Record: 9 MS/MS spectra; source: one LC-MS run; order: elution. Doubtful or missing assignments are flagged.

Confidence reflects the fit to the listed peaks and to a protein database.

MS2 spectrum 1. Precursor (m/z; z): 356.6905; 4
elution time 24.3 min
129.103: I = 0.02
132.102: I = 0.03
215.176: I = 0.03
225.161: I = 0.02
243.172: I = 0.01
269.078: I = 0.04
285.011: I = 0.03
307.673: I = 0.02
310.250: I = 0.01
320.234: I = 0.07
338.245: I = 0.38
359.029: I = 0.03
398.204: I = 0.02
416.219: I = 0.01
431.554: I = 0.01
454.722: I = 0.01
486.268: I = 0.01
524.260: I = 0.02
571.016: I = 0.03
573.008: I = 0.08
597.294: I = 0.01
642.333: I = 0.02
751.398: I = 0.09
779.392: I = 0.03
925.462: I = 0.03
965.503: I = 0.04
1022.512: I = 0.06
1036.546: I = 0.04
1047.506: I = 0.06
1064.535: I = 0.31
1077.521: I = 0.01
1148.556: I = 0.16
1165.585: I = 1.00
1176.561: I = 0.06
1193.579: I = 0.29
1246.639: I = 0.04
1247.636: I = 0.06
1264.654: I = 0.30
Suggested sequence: AERREHEREVL
How sure: secure, 99%
Assigned peaks: 1165.59: a9, 1064.54: b8, 1193.58: b9, 751.40: a6, 1176.56: b9-NH3, 1047.51: b8-NH3, 1036.55: a8, 132.10: y1, 779.39: b6, 642.33: b5, 524.26: b8-NH3^2, 597.29: b9^2, 431.55: b10^3, 454.72: b7^2

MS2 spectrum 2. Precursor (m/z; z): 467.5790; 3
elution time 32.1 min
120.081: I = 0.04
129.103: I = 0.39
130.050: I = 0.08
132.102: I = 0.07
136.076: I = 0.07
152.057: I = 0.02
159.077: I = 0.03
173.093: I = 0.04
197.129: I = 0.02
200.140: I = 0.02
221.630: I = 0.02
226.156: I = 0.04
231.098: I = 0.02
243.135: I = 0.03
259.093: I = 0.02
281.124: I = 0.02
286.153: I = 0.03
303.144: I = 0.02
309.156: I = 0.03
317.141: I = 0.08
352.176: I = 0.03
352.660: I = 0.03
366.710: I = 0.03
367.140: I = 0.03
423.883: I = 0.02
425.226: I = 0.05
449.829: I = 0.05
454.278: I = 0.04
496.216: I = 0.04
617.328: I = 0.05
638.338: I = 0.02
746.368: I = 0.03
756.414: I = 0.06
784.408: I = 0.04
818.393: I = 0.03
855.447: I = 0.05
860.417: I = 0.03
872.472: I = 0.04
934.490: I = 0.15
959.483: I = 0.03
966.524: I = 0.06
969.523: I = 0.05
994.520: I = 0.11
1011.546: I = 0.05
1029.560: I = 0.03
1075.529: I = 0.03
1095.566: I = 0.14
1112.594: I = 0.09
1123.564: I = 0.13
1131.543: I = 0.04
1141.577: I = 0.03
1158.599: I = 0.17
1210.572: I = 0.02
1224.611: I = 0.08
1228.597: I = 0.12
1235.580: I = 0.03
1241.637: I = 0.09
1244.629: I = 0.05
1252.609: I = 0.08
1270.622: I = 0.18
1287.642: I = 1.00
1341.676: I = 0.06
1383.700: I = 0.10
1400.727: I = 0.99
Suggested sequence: RERVNEAREEL
How sure: secure, 99%
Assigned peaks: 1400.73: p, 1123.56: b9-NH3, 994.52: b8-NH3, 1252.61: b10-NH3, 132.10: y1, 756.41: a6, 425.23: b3-NH3, 617.33: y5, 1244.63: y10, 1011.55: b8, 855.45: b7, 784.41: b6, 243.14: y2-H2O, 959.48: y8, 860.42: y7, 746.37: y6, 286.15: b2, 221.63: b3^2, 638.34: b5-NH3

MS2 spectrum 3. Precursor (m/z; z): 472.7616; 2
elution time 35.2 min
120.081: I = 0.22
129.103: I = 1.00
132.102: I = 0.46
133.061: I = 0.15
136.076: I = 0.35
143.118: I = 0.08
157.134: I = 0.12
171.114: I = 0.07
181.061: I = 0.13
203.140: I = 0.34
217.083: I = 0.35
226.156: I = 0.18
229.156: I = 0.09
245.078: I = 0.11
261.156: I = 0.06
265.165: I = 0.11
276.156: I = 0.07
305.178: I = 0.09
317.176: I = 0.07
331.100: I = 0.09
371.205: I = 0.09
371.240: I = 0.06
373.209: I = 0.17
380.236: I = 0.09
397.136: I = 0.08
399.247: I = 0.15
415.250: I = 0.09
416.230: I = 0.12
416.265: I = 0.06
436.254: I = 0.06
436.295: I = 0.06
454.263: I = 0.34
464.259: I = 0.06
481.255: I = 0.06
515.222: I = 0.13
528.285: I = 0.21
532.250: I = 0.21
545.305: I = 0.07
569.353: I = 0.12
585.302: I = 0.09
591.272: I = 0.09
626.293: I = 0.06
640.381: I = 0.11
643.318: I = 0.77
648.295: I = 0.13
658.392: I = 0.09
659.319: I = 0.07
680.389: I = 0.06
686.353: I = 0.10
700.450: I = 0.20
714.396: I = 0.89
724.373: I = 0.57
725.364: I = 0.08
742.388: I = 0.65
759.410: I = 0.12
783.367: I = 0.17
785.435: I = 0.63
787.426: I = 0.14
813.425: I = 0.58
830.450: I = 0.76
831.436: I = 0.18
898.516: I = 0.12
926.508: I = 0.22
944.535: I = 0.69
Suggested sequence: DENRKVAL
How sure: secure, 99%
Assigned peaks: 714.40: a6, 643.32: b5, 742.39: b6, 785.44: a7, 813.43: b7, 724.37: b6-H2O, 132.10: y1, 217.08: a2, 203.14: y2, 700.45: y6, 399.25: NRK internal, 515.22: b4, 245.08: b2, 415.25: y7^2, 725.36: b6-NH3, 626.29: b5-NH3

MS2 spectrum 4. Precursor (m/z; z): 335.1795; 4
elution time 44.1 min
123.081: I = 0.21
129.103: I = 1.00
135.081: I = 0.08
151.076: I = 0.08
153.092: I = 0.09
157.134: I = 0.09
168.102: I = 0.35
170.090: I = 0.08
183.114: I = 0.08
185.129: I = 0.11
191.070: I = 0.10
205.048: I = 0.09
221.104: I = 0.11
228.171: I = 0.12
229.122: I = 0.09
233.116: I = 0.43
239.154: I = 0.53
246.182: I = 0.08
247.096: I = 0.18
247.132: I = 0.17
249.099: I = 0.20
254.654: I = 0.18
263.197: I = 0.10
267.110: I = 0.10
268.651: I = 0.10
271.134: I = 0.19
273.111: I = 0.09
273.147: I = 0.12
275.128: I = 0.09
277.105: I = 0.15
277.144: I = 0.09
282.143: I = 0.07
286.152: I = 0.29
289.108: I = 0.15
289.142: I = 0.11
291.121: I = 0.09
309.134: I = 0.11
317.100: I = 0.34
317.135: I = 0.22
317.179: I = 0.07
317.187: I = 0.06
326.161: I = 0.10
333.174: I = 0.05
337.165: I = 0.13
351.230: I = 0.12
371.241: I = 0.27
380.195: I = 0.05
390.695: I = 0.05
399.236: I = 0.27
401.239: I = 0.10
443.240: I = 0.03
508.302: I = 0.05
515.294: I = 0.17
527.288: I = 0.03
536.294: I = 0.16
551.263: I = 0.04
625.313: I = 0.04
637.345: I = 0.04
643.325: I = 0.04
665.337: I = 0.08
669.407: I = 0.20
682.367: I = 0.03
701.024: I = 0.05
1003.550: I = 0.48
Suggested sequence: RELHEKFEHL
How sure: probable, 90%
Assigned peaks: 286.15: b2, 399.24: b3, 371.24: a3, 536.29: b4, 268.65: b4^2, 665.34: b5, 380.20: y3-H2O, 508.30: a4, 333.17: b5^2, 637.35: a5

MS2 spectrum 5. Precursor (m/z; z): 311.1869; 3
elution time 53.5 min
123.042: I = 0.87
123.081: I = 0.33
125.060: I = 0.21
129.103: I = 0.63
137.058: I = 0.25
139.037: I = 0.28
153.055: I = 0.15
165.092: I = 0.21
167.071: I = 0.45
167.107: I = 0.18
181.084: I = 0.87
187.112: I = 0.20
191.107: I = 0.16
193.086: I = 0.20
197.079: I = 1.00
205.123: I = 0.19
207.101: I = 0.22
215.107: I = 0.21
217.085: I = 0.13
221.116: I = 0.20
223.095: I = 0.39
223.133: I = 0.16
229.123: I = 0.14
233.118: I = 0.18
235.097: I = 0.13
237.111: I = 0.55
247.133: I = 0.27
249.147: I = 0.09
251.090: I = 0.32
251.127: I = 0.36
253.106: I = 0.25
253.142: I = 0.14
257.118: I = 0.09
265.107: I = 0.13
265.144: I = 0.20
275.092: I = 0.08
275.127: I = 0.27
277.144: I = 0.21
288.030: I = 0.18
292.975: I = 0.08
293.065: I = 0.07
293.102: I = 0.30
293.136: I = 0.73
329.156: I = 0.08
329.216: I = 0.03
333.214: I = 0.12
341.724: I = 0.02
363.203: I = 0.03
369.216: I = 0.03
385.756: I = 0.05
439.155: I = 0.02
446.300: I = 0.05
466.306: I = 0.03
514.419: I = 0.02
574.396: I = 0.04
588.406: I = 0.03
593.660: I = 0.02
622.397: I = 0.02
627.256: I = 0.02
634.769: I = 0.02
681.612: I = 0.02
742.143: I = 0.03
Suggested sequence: DELKLKSV
How sure: probable, 85%
Assigned peaks: 167.11: y3^2, 217.09: a2, 333.21: y3, 446.30: y4, 574.40: y5

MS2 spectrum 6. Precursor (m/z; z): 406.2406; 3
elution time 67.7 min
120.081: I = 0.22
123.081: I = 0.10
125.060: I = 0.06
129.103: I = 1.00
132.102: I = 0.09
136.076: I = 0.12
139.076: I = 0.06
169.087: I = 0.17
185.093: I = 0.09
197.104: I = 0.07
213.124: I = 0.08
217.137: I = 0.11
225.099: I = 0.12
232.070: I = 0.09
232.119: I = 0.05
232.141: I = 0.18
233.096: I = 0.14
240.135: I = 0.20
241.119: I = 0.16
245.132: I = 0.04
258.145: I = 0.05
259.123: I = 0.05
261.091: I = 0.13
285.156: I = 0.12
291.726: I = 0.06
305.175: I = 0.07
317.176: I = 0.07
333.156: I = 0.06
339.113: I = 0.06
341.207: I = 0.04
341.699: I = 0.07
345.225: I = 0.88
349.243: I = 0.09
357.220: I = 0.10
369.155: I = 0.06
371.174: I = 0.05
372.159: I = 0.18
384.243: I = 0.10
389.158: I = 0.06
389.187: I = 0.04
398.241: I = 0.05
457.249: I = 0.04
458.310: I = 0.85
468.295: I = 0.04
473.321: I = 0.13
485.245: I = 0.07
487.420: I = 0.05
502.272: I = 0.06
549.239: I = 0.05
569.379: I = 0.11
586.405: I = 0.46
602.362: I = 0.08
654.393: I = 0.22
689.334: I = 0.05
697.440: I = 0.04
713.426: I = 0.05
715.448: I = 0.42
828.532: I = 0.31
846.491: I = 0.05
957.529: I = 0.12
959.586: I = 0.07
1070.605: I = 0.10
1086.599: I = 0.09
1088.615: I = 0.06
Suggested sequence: KEMLEKIGRL
How sure: secure, 99%
Assigned peaks: 345.23: y3, 458.31: y4, 586.41: y5, 715.45: y6, 828.53: y7, 240.14: b2-H2O, 372.16: b3-NH3, 241.12: b2-NH3, 233.10: EM-CO internal, 261.09: EM internal, 569.38: y5-NH3, 217.14: ML-CO internal, 1070.61: y9-H2O, 132.10: y1, 485.25: b4-NH3, 502.27: b4, 1088.62: y9, 258.15: b2, 371.17: b3-H2O, 245.13: ML internal, 697.44: y6-H2O, 389.19: b3

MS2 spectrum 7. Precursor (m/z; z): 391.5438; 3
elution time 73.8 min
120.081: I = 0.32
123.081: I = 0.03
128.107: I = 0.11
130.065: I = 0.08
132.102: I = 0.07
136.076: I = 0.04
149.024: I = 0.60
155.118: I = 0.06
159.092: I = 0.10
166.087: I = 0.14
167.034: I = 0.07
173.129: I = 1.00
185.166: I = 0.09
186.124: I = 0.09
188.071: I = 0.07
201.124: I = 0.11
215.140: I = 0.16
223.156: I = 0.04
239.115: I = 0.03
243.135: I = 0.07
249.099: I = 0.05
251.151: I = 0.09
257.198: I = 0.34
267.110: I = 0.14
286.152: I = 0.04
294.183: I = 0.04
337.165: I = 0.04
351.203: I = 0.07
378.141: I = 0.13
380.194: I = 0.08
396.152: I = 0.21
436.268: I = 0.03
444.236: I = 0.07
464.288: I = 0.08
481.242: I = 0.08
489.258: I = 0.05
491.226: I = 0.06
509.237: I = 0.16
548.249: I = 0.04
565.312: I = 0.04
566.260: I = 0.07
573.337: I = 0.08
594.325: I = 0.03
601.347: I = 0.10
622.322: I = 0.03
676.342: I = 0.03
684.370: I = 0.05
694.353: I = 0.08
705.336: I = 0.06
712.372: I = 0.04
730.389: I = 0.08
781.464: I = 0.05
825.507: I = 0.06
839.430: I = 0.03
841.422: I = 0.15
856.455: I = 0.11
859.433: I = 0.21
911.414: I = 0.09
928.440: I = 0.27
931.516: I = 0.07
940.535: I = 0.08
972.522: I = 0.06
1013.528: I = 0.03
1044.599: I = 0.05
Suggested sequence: REWQGRDLL
How sure: probable, 90%
Assigned peaks: 928.44: b7, 159.09: imm(W), 911.41: b7-NH3, 573.34: y5, 351.20: y6^2, 132.10: y1, 684.37: y6-NH3, 286.15: b2

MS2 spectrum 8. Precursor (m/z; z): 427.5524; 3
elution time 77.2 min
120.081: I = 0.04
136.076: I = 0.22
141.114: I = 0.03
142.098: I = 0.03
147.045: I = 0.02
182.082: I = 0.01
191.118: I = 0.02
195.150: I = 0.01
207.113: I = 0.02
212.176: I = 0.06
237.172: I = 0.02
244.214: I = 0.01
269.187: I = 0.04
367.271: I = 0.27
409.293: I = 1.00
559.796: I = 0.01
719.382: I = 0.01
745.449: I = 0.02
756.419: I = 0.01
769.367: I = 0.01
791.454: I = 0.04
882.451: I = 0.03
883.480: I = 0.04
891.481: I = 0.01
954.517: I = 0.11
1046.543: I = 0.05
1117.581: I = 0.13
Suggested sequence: YAFLRREYY
How sure: probable, 90%
Assigned peaks: 136.08: imm(Y), 1117.58: y8, 1046.54: y7, 120.08: imm(F), 882.45: y6-NH3, 207.11: a2, 769.37: y5-NH3, 182.08: y1

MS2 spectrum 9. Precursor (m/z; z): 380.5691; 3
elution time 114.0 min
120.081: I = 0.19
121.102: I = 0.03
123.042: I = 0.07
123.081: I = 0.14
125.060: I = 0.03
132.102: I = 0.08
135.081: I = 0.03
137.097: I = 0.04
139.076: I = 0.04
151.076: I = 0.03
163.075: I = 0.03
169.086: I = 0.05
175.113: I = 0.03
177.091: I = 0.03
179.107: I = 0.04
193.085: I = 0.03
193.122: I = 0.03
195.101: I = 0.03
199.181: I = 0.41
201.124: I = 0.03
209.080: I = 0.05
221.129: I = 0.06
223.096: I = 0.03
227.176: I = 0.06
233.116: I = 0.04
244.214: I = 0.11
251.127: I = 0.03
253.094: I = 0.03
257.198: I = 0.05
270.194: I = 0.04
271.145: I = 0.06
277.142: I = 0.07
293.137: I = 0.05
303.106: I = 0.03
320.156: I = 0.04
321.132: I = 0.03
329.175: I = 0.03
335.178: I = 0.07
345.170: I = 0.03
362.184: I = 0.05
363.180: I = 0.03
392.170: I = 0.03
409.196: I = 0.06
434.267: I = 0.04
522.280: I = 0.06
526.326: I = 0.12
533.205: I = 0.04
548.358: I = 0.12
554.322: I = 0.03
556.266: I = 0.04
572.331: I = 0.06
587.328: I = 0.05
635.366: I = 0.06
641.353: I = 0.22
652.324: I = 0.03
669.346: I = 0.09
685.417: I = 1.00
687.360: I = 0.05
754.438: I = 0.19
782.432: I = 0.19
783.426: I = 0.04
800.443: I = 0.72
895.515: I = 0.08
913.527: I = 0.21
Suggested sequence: LLIDHRFLL
How sure: favoured, 65%
Could also be: LLLIDHRFL - outside chance, 25%
More than one sequence is compatible with the scan.
Assigned peaks, taking the likeliest candidate: 685.42: y5, 800.44: y6, 199.18: a2, 913.53: y7, 782.43: y6-H2O, 120.08: imm(F), 548.36: y4, 895.52: b7, 132.10: y1, 522.28: IDHR internal, 227.18: b2, 409.20: DHR internal, 556.27: DHRF internal, 253.09: DH internal, 554.32: HRFL internal

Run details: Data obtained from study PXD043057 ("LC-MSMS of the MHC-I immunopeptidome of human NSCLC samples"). The sample originates from Homo sapiens. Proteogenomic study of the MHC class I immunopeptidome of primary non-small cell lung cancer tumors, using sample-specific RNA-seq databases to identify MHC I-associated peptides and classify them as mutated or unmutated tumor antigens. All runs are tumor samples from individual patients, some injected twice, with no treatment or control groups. The sample: material: lung tumor tissue; clinical group: non-small cell lung carcinoma; extract: MHC class I immunoprecipitation (W6/32), eluted peptides. The samples were not digested with a protease. The instrument was orbitrap.